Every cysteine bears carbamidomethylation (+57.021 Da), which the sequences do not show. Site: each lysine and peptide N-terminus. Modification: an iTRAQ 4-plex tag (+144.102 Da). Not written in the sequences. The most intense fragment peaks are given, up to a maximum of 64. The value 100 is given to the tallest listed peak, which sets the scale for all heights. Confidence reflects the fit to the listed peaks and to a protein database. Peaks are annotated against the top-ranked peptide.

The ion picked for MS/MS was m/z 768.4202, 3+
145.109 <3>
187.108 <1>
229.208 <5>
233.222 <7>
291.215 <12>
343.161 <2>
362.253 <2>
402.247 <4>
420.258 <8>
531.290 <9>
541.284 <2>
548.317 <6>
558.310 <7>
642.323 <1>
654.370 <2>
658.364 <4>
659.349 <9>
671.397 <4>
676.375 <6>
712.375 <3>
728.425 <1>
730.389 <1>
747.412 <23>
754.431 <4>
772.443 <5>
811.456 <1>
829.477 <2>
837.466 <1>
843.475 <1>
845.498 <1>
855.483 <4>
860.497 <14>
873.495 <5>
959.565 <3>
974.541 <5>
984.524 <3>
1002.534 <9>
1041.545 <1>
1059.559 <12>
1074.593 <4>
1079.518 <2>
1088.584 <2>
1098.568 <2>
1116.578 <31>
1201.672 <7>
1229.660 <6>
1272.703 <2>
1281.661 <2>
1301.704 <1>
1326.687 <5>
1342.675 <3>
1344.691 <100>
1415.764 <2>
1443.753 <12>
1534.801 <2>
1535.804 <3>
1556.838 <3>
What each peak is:
291.22  y1
420.26  y2
548.32  y3
676.38  y4
747.41  y5
860.50  y6
959.57  y7
1074.59  y8
558.31  b3
671.40  b4
772.44  b5
873.50  b6
1002.53  b7
1059.56  b8
1116.58  b9
1229.66  b10
1344.69  b11
1443.75  b12
1556.84  b13
402.25  y2-H2O
531.29  y3-NH3
658.36  y4-H2O
659.35  y4-NH3
730.39  y5-NH3
843.48  y6-NH3
541.28  b3-NH3
654.37  b4-NH3
754.43  b5-H2O
855.48  b6-H2O
984.52  b7-H2O
1041.55  b8-H2O
1098.57  b9-H2O
1326.69  b11-H2O
845.50  a6
974.54  a7
1088.58  a9
1201.67  a10
1415.76  a12
343.16  int(GGLD)
145.11  intact tag
Hits:
- RQEITTEGGLDVLAQQEK, 99%
Modifications: only the fixed ones
Monoisotopic mass: 2302.2372 Da
Backbone bonds with an ion: 15 of 17
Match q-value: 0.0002
From protein: Pyridoxine 5'-phosphate synthase (pdxJ, Q5F6P1)
Residues: 95-112
Taxon: Neisseria gonorrhoeae
Neutral mass: 2302.239 Da
Stretches of unproven order: R1-E3

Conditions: Organism: Neisseria gonorrhoeae. Recorded for this sample: material: cells; medium: GC agar; time: 20 h growth; extract: whole-cell lysate, tryptic peptides; itraq channels: reference strain ATCC 49226 (114) and three cephalosporin-resistant clinical isolates (115, 116, 117). The proteins were cleaved with trypsin. These spectra were measured on Q Exactive.